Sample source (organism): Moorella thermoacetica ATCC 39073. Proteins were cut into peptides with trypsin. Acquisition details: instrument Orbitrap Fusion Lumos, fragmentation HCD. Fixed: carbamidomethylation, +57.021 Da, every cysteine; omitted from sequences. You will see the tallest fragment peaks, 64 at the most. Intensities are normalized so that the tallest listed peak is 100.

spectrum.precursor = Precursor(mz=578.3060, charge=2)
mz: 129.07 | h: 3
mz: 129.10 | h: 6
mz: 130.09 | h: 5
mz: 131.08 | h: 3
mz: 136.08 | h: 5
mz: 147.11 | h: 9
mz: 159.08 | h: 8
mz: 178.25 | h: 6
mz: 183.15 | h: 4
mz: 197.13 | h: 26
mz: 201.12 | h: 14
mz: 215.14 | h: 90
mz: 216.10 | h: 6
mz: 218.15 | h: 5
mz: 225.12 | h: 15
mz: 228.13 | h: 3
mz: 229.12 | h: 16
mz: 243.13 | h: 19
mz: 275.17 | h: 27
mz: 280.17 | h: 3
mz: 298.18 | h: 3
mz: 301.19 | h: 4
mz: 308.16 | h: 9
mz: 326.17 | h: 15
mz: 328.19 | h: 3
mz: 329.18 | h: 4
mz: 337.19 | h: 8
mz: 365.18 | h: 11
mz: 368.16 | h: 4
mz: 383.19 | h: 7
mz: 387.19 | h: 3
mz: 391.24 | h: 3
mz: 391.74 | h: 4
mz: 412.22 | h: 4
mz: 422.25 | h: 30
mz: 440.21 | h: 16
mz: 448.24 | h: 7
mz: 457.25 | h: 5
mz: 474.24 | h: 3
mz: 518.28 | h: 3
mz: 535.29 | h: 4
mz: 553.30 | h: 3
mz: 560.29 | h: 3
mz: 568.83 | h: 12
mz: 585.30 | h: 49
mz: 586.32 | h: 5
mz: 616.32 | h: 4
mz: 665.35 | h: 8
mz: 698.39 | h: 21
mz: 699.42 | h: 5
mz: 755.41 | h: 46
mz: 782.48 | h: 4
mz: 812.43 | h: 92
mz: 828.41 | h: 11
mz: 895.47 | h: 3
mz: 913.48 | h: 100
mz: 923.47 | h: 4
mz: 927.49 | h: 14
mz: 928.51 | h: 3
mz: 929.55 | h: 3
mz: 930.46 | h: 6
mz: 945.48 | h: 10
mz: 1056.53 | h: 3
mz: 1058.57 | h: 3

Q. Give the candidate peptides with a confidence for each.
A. ELTGGLYFGAK 99%

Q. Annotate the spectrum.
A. 913.48 y9, 812.43 y8, 215.14 a2, 585.30 y5, 755.41 y7, 275.17 y3, 698.39 y6, 243.13 b2, 440.21 b5-H2O, 326.17 b3-H2O, 225.12 b2-H2O, 201.12 y2-NH3, 147.11 y1, 159.08 internal TG, 383.19 b4-H2O, 448.24 y9-H2O^2, 216.10 internal TGG, 129.10 y1-H2O, 457.25 y9^2, 218.15 y2, 136.08 Imm-Y, 130.09 y1-NH3, 329.18 internal LTGG, 368.16 internal YFG, 553.30 b6-H2O, 895.47 y9-H2O, 129.07 internal GA, 228.13 internal GGL, 131.08 internal TG-CO

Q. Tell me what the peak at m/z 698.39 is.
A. Peak at m/z 698.39, assigned y6: the last 6 residues (LYFGAK), charge 1+.

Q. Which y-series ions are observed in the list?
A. y1, y2, y3, y5, y6, y7, y8 and y9.

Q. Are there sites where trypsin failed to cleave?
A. There are none.

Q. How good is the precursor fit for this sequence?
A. The expected m/z is 578.3059, making the error +0.2 ppm.